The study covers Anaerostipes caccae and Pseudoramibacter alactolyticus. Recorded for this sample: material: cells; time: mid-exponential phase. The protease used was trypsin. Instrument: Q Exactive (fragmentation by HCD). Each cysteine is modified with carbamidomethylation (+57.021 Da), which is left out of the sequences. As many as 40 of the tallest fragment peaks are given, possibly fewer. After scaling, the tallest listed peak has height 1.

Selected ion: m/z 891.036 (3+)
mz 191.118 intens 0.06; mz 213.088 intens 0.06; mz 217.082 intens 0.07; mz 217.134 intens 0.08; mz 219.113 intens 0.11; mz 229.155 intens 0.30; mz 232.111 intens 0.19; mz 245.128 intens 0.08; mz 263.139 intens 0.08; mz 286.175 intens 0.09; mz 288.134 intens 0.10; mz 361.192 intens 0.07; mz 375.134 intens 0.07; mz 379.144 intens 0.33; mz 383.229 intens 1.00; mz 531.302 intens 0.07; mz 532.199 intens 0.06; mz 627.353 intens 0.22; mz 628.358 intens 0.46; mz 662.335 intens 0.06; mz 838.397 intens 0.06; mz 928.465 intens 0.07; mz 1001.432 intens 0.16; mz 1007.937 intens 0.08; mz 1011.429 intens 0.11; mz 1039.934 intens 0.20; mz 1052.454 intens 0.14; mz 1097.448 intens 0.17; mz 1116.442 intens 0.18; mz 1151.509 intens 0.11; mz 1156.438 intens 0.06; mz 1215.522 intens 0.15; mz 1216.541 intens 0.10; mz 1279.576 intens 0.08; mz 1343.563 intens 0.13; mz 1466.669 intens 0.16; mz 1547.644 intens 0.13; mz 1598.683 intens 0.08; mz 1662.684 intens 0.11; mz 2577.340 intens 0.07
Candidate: FACVDGPDFDGFQVDFDECM[Oxidation]KR
Confidence: 0.99
Lower-ranked matches: none close
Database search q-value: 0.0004
Protein match: Oxidoreductase NAD-binding domain protein (ANACAC_02626, B0MGB6)
Measured neutral mass: 2670.086 Da
Ion assignments:
mz 191.118 intens 0.06 [a2]; mz 213.088 intens 0.06 [?]; mz 217.082 intens 0.07 [?]; mz 217.134 intens 0.08 [?]; mz 219.113 intens 0.11 [b2]; mz 229.155 intens 0.30 [?]; mz 232.111 intens 0.19 [?]; mz 245.128 intens 0.08 [?]; mz 263.139 intens 0.08 [?]; mz 286.175 intens 0.09 [?]; mz 288.134 intens 0.10 [?]; mz 361.192 intens 0.07 [?]; mz 375.134 intens 0.07 [int(CVD)]; mz 379.144 intens 0.33 [b3]; mz 383.229 intens 1.00 [?]; mz 531.302 intens 0.07 [?]; mz 532.199 intens 0.06 [?]; mz 627.353 intens 0.22 [?]; mz 628.358 intens 0.46 [?]; mz 662.335 intens 0.06 [?]; mz 838.397 intens 0.06 [?]; mz 928.465 intens 0.07 [?]; mz 1001.432 intens 0.16 [y7]; mz 1007.937 intens 0.08 [y17-64^2+]; mz 1011.429 intens 0.11 [y16^2+]; mz 1039.934 intens 0.20 [y17^2+]; mz 1052.454 intens 0.14 [y8-64]; mz 1097.448 intens 0.17 [y18^2+]; mz 1116.442 intens 0.18 [y8]; mz 1151.509 intens 0.11 [y9-64]; mz 1156.438 intens 0.06 [?]; mz 1215.522 intens 0.15 [y9]; mz 1216.541 intens 0.10 [?]; mz 1279.576 intens 0.08 [y10-64]; mz 1343.563 intens 0.13 [y10]; mz 1466.669 intens 0.16 [?]; mz 1547.644 intens 0.13 [y12]; mz 1598.683 intens 0.08 [y13-64]; mz 1662.684 intens 0.11 [y13]; mz 2577.340 intens 0.07 [?]